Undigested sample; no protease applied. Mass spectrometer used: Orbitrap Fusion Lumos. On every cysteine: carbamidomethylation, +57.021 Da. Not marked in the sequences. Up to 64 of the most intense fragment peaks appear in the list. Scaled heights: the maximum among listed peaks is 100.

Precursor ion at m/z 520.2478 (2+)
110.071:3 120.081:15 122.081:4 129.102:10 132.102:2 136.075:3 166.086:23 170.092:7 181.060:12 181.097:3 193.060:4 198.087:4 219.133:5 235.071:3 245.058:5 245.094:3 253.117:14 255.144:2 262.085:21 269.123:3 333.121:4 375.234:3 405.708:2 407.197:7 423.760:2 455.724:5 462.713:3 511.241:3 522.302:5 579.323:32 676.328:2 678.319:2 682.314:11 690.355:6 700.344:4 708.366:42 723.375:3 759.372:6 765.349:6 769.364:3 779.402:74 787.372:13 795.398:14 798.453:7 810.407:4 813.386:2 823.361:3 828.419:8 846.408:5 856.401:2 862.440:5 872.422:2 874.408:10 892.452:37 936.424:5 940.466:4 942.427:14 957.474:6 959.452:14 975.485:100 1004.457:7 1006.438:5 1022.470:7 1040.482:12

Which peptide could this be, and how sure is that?
M[Oxidation]PLREGSSF
Assignment confidence: confident, 99%

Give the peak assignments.
* 166.086 = y1+
* 253.117 = y2+
* 682.314 = y6+
* 795.398 = y7+
* 892.452 = y8+
* 245.094 = b2+
* 700.344 = b6+
* 787.372 = b7+
* 874.408 = b8+
* 181.097 = b2-CH4SO+
* 579.323 = b5-CH4SO+
* 723.375 = b7-CH4SO+
* 769.364 = b7-H2O+
* 810.407 = b8-CH4SO+
* 856.401 = b8-H2O+
* 846.408 = a8+
* 511.241 = precursor-H2O++
* 120.081 = immonium F